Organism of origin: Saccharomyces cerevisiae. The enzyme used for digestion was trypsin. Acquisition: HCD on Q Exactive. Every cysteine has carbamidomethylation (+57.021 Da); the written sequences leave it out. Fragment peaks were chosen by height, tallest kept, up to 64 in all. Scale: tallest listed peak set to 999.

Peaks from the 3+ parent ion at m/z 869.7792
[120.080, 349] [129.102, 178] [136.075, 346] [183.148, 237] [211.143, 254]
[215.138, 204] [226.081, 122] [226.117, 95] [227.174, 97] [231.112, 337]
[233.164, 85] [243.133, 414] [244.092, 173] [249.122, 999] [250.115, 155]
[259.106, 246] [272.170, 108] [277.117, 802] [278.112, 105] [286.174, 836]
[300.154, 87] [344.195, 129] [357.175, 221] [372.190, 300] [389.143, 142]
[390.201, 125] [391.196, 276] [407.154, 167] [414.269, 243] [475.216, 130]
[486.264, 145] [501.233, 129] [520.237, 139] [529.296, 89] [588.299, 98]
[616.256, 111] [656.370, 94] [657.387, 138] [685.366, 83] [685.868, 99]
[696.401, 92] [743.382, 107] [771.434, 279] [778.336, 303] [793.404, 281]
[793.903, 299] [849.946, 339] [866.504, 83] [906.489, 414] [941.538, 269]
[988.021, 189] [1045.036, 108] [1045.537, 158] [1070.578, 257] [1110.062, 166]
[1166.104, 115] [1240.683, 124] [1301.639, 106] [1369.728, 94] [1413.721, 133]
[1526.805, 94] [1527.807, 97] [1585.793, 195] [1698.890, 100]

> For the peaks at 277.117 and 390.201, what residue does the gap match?
The spacing of 113.084 matches leucine or isoleucine (L/I), whose residue mass is 113.084.

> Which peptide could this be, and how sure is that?
EFLENYLLTDEGLEAVNKDKPLG [0.99]

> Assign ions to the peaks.
y3+ (286.17), y4+ (414.27), y5+ (529.30), y6+ (657.39), y7+ (771.43), y9+ (941.54), y10+ (1070.58), y12+ (1240.68), y13+ (1369.73), y13++ (685.37), y15+ (1585.79), y15++ (793.40), y16+ (1698.89), y16++ (849.95), y17++ (906.49), y18++ (988.02), y19++ (1045.04), y21++ (1166.10), b2+ (277.12), b3+ (390.20), b2-H2O+ (259.11), b3-H2O+ (372.19), b4-H2O+ (501.23), b5-NH3+ (616.26), b6-H2O+ (778.34), a2+ (249.12), internal PL-CO (183.15), internal PL (211.14), internal LT (215.14), internal EN-H2O (226.08), internal LL (227.17), internal LE (243.13), internal EN (244.09), internal NY-CO (250.12), internal NY (278.11), internal EGL (300.15), internal LEN (357.18), internal ENY-H2O (389.14), internal NYL (391.20), internal ENY (407.15), internal NKDK (486.26), internal LENY (520.24), F immonium (120.08), Y immonium (136.08), y13++ iso1 (685.87), y15++ iso1 (793.90), y19++ iso1 (1045.54)

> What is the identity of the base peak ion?
The annotation at m/z 249.122 is a2+, which stands for the first 2 residues (EF), charge 1+, minus CO.

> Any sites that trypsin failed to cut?
1 missed, following K18.

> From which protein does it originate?
Maltose/maltodextrin-binding periplasmic protein (malE, P0AEX9, Escherichia coli), residues 304 to 326.